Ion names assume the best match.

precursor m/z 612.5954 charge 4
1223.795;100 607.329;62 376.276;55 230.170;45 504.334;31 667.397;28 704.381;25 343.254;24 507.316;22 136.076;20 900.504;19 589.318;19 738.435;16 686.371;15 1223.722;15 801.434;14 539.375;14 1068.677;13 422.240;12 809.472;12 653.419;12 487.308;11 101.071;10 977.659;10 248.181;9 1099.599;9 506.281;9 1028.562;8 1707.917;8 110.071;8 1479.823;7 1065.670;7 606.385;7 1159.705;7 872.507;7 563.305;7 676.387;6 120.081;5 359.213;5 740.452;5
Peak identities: 376.276 y1 | 507.316 y2 | 606.385 y3 | 1479.823 y9 | 1707.917 y11 | 343.254 b1 | 539.375 b3 | 653.419 b4 | 740.452 b5 | 359.213 y4-H2O++ | 230.170 intact tag
Possible sequences:
- [+229.1629]-LPVNSPMNK[+229.1629]GDTEVMK[+229.1629], almost certain, 99%
Elemental formula: C98[13C]12H186N23[15N]3O31S2
Backbone bonds with an ion: 8 of 15
From protein: Chromogranin-A (CHGA, P10645)
Position in protein: 19-34
Organism: Homo sapiens
Observed mass: 2446.352 Da

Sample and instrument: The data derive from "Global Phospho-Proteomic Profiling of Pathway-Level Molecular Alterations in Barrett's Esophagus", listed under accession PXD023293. Organism(s): Homo sapiens. Biopsies lysed in 8 M urea, homogenized, reduced/alkylated, trypsin digested, TMT-11plex labelled and pooled; offline reverse-phase fractionation (discovery cohort); TiO2 phosphopeptide enrichment; Easy nLC 1200 nanoflow LC on Q Exactive HF-X, HCD; MaxQuant search. Proteins were digested with trypsin. The instrument was Q Exactive HF-X. These are deconvoluted peaks, so an ion of higher charge, the precursor included, can appear at its 1+ m/z.